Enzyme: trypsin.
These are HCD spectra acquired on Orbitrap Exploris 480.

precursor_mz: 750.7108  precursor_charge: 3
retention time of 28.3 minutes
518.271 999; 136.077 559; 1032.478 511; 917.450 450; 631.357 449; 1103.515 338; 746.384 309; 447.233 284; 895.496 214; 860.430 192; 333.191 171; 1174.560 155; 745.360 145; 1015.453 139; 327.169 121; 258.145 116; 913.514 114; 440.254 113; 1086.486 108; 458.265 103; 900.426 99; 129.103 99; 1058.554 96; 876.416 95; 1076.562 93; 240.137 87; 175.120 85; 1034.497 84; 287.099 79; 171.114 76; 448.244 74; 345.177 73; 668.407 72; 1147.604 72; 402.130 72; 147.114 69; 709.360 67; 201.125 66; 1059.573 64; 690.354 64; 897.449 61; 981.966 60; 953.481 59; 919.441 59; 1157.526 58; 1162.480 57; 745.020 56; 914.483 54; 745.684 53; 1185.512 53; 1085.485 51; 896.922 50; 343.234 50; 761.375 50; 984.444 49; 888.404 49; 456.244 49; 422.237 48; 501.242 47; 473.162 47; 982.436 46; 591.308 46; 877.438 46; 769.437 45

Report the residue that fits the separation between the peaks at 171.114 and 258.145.
The gap comes to 87.031. The residue that fits is serine (S), residue mass 87.032.

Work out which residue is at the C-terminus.
Arginine (R)

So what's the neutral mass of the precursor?
2249.111 Da, calculated as (m/z − 1.00728) × 3.

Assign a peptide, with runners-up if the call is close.
IGSLSPLTGSYAADGNDIANGTR 95%

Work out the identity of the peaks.
175.120  y1 +R
333.191  y3 +GT
447.233  y4 +N
518.271  y5 +A
631.357  y6 +I
746.384  y7 +D
860.430  y8 +N
917.450  y9 +G
1032.478  y10 +D
1103.515  y11 +A
1174.560  y12 +A
896.922  y18^2
171.114  b2 +IG
258.145  b3 +S
458.265  b5 +LS
668.407  b7 +PL
913.514  b10 +TGS
1076.562  b11 +Y
1147.604  b12 +A
501.242  y5-NH3
900.426  y9-NH3
1015.453  y10-NH3
1086.486  y11-NH3
1157.526  y12-NH3
240.137  b3-H2O
440.254  b5-H2O
895.496  b10-H2O
1058.554  b11-H2O
201.125  internal SL
287.099  internal DGN
345.177  internal GSLS
402.130  internal DGND
136.077  imm. Y

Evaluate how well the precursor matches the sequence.
The calculated m/z equals 750.7047; accordingly, the error equals +8.1 ppm.